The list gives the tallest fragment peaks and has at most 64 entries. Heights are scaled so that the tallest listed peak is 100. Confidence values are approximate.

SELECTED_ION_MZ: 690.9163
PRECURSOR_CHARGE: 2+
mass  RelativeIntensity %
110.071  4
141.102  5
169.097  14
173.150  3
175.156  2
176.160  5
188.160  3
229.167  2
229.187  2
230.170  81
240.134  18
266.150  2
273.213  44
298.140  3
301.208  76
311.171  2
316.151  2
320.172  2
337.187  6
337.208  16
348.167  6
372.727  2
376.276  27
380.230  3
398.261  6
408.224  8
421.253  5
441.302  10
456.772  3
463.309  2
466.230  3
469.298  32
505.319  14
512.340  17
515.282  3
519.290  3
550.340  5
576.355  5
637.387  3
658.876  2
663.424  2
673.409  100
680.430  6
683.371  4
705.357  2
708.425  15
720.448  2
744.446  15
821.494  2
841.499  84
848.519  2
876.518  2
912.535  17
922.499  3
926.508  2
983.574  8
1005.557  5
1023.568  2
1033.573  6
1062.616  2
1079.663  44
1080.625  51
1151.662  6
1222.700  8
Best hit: [+229.1629]-APAAPAPAEK[+229.1629] (99%)
Modifications: a TMT 6/10/11-plex tag on the N-terminus and a TMT 6/10/11-plex tag on K10
Chemical formula: C57[13C]8H107N13[15N]2O17
Bond coverage: 9 of 9
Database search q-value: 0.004
Specificity: one end was not made by the enzyme
Labelled peaks:
y4 673.41
y6 841.50
tag ion 230.17
b1 301.21
y9 1080.63
a1 273.21
b3 469.30
y1 376.28
int. PAA 240.13
y7 912.54
b6 708.43
y5 744.45
y2 505.32
int. PA 169.10
a3 441.30
int. PAAPA 408.22
y8 983.57
b2 398.26
int. PAAP 337.19
a6 680.43
int. PA-CO 141.10
y6++ 421.25
y3 576.36
b9 1005.56
int. PAPAE 466.23
int. PAE 298.14
b5 637.39
y7++ 456.77
int. PAP 266.15
y9-H2O 1062.62
int. AAPA 311.17
a8 848.52
b8 876.52
y5++ 372.73

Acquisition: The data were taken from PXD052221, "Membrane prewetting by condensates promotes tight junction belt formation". Sample origin: Canis lupus familiaris. The sample: strain: MDCK-II. The sample was digested using trypsin. Spectra from Orbitrap Fusion Lumos.